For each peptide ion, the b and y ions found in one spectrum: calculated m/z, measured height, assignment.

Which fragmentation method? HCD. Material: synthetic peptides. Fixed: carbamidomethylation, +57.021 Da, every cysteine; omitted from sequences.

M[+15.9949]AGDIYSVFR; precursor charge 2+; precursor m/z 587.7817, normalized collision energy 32
175.119/12.0 [y1+]
219.080/37.0 [b2+]
276.101/6.0 [b3+]
322.187/12.0 [y2+]
391.128/30.0 [b4+]
421.256/9.0 [y3+]
504.212/5.0 [b5+]
508.288/44.0 [y4+]
671.351/100.0 [y5+]
784.435/46.0 [y6+]
899.462/29.0 [y7+]
956.484/97.0 [y8+]
1027.521/30.0 [y9+]

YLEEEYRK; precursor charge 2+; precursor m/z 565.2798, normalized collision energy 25
147.113/3.0 [y1+]
277.155/37.0 [b2+]
303.214/2.0 [y2+]
406.197/9.0 [b3+]
427.206/23.0 [y6++]
466.277/9.0 [y3+]
483.748/23.0 [y7++]
492.227/2.0 [b7++]
535.240/4.0 [b4+]
595.320/12.0 [y4+]
664.282/2.0 [b5+]
724.362/31.0 [y5+]
853.405/100.0 [y6+]
966.489/12.0 [y7+]
983.447/4.0 [b7+]

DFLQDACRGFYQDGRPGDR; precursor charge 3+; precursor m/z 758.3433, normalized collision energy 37
175.119/63.0 [y1+]
222.614/7.0 [y4++]
263.103/42.0 [b2+]
300.664/1.0 [y5++]
329.175/100.0 [y6++]
347.167/3.0 [y3+]
376.187/7.0 [b3+]
386.688/2.0 [y7++]
444.220/46.0 [y4+]
450.718/1.0 [y8++]
504.245/4.0 [b4+]
532.249/3.0 [y9++]
605.784/2.0 [y10++]
619.272/2.0 [b5+]
634.294/11.0 [y11++]
657.343/5.0 [y6+]
712.345/2.0 [y12++]
915.405/3.0 [b15++]
992.442/3.0 [b17++]
1006.441/2.0 [b8+]
1049.955/6.0 [b18++]
1063.463/1.0 [b9+]
1210.531/2.0 [b10+]
1501.653/4.0 [b12+]
1616.680/10.0 [b13+]

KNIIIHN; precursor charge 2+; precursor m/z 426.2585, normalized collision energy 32
133.061/17.0 [y1+]
243.145/7.0 [b2+]
270.120/100.0 [y2+]
356.229/8.0 [b3+]
360.232/4.0 [b6++]
383.204/35.0 [y3+]
469.313/17.0 [b4+]
496.288/18.0 [y4+]
582.397/22.0 [b5+]
609.372/23.0 [y5+]
723.415/27.0 [y6+]

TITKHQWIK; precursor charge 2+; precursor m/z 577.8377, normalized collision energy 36
147.113/73.0 [y1+]
215.139/76.0 [b2+]
260.197/32.0 [y2+]
316.187/8.0 [b3+]
355.203/5.0 [b6++]
356.200/14.0 [y5++]
446.276/38.0 [y3+]
448.243/6.0 [b7++]
470.772/40.0 [y7++]
527.314/13.0 [y8++]
574.335/34.0 [y4+]
709.399/33.0 [b6+]
711.394/97.0 [y5+]
839.489/31.0 [y6+]
895.478/20.0 [b7+]
940.536/100.0 [y7+]
1008.562/5.0 [b8+]

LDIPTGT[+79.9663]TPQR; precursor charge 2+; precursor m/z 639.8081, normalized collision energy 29
175.119/3.0 [y1+]
229.118/19.0 [b2+]
342.202/3.0 [b3+]
400.230/11.0 [y3+]
469.211/100.0 [y8++]
501.278/10.0 [y4+]
525.753/14.0 [y9++]
739.313/4.0 [y6+]
937.414/49.0 [y8+]
1165.525/2.0 [y10+]

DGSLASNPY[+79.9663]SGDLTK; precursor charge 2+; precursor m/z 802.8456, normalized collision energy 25
147.113/1.0 [y1+]
248.160/2.0 [y2+]
260.088/14.0 [b3+]
361.245/1.0 [y3+]
373.172/9.0 [b4+]
444.209/17.0 [b5+]
480.707/6.0 [y8++]
531.241/7.0 [b6+]
533.293/2.0 [y5+]
537.729/4.0 [y9++]
616.763/3.0 [y11++]
620.325/6.0 [y6+]
645.284/7.0 [b7+]
673.305/4.0 [y12++]
863.355/4.0 [y7+]
960.407/100.0 [y8+]
1074.450/28.0 [y9+]
1161.482/48.0 [y10+]
1232.520/24.0 [y11+]